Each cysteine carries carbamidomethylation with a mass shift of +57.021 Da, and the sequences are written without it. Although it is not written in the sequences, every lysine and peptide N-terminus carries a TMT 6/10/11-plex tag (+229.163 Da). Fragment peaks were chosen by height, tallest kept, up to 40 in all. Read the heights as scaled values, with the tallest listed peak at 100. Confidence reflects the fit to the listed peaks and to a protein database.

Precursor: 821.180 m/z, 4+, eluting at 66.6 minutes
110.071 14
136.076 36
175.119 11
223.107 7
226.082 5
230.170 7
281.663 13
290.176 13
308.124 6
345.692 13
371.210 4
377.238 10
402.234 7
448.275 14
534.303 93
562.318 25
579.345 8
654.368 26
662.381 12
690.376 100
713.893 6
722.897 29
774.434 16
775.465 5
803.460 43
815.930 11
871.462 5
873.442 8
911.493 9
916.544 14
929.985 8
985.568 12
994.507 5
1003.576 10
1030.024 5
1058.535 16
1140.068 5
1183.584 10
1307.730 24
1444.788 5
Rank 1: FANQILSYGAELDADHPGFKDPVYR
Confidence in the match: very strong, 99%
Modifications: only the fixed ones
Chemical formula: C145[13C]8H227N35[15N]2O43
Theoretical neutral mass: 3280.6923 Da
Cleavages seen: 17 of 24
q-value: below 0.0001
Protein's organism: Mus musculus
Fragment matches:
- y1, 175.119
- y4, 534.303
- y9, 1307.730
- y9++, 654.368
- y10, 1444.788
- y10++, 722.897
- y12++, 815.930
- y13++, 873.442
- y14++, 929.985
- y15++, 994.507
- y16++, 1030.024
- y17++, 1058.535
- y18++, 1140.068
- y19++, 1183.584
- b1, 377.238
- b2, 448.275
- b3, 562.318
- b4, 690.376
- b5, 803.460
- b6, 916.544
- b7, 1003.576
- y10-H2O++, 713.893
- b7-H2O, 985.568
- a4, 662.381
- a5, 775.465
- int(SYG), 308.124
- int(PGFKD), 774.434
- H immonium, 110.071
- Y immonium, 136.076
- intact tag, 230.170

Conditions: The sample is from Mus musculus. Protease used: trypsin. MS/MS on Orbitrap Exploris 240, fragmentation by HCD.